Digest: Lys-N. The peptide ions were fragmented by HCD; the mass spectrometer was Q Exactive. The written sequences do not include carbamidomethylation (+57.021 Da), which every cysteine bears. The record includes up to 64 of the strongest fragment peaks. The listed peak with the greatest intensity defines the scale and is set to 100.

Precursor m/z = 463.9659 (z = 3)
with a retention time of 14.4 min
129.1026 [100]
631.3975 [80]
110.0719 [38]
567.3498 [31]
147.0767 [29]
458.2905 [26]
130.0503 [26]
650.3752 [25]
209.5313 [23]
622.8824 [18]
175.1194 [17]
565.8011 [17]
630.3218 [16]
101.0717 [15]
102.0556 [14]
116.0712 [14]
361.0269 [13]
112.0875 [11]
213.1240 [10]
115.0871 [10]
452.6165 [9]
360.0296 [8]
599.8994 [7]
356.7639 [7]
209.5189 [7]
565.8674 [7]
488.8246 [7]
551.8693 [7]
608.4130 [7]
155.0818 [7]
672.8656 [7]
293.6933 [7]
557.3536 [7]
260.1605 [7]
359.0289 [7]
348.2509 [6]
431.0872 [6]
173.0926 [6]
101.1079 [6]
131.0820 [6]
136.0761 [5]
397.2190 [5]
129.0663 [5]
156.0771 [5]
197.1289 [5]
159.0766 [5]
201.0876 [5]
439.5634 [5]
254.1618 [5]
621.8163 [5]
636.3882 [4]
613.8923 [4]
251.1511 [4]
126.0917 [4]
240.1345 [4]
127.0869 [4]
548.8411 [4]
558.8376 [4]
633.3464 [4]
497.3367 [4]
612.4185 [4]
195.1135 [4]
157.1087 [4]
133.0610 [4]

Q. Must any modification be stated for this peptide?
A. No reportable modification.

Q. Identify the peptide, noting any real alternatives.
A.
1) KKTRIIPRHLQ (prob. 99%)

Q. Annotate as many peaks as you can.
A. {"101.0717": "immonium Q", "101.1079": "a1", "110.0719": "immonium H", "112.0875": "immonium R-NH3", "129.0663": "y1-H2O", "129.1026": "b2++", "130.0503": "y1-NH3", "147.0767": "y1", "251.1511": "internal HL", "254.1618": "internal PR", "260.1605": "y2", "397.2190": "y3", "458.2905": "precursor-NH3+++", "488.8246": "b8-NH3++", "497.3367": "b8++", "557.3536": "b9-NH3++", "558.8376": "y9-NH3++", "565.8674": "b9++", "567.3498": "y9++", "613.8923": "b10-NH3++", "622.8824": "y10-NH3++", "631.3975": "y10++", "633.3464": "y5-NH3", "650.3752": "y5"}

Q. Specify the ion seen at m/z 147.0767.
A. The peak at m/z 147.0767 is assigned to y1, which represents the last residue (Q), charge 1+.